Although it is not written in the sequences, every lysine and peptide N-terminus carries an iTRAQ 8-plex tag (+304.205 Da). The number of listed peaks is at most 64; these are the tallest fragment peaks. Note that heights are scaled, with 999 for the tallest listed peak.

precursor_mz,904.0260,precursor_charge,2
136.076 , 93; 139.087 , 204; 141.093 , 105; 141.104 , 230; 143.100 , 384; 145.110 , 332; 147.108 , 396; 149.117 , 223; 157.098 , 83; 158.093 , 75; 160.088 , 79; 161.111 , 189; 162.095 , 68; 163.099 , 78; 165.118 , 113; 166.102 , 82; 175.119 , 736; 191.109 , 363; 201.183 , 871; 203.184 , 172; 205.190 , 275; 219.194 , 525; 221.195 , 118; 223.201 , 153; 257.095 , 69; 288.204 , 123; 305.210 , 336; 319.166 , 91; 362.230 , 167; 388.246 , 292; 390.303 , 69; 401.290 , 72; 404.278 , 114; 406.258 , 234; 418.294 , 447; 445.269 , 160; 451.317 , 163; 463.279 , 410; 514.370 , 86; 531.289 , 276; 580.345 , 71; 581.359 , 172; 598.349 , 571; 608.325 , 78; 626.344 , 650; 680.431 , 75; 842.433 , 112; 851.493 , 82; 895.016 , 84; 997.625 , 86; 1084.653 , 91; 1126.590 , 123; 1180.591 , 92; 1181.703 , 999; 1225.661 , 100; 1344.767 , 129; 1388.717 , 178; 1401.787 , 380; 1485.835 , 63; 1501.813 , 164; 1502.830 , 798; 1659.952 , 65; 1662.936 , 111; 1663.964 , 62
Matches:
1) TGYPSGNQALLLLR (99%)
Modified residues: only the fixed ones
Chemical formula: C74[13C]7H135N22[15N]O23
Monoisotopic mass: 1806.0306 Da
Explained intensity: 45%
Bond coverage: 10 of 13
Peak identities:
136.076 → Y immonium
158.093 → y1-NH3
175.119 → y1
288.204 → y2
305.210 → cleaved tag
401.290 → y3
406.258 → b1
445.269 → b2-H2O
463.279 → b2
514.370 → y4
598.349 → a3
608.325 → b3-H2O
626.344 → b3
895.016 → precursor-H2O 2+
997.625 → y9
1084.653 → y10
1180.591 → b9
1181.703 → y11
1344.767 → y12
1401.787 → y13
1501.813 → b12-H2O
1502.830 → b12-NH3
Further peaks fit a co-eluting peptide: IYVGNLPVDVQER, charge 2, m/z 903.51; its peaks: y4 531.289, b2 581.359, b3 680.431, y7 842.433, b5 851.493, y10 1126.590, y11 1225.661, y12 1388.717

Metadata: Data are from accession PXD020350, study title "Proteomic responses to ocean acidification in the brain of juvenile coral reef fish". The sample was taken from Acanthochromis polyacanthus. The study examines how elevated CO2 (short-term, long-term developmental and inter-generational exposure) affects the brain proteome of 5-week-old juvenile spiny damselfish whose parents were either behaviourally sensitive or tolerant to elevated CO2. Pools of three brains per treatment and parental phenotype were labelled with iTRAQ 8-plex, giving two experiments (two family lines) each mixing four CO2 treatments for two parental phenotypes. Experimental condition: material: whole brain; time: juvenile, 5 weeks old; extract: protein, tryptic peptides, SCX fractionated; mixed channels: control and elevated CO2 (short-term, long-term, inter-generational) for sensitive and tolerant parental phenotypes. The peptides come from proteins digested with trypsin. MS/MS acquired on Q Exactive HF.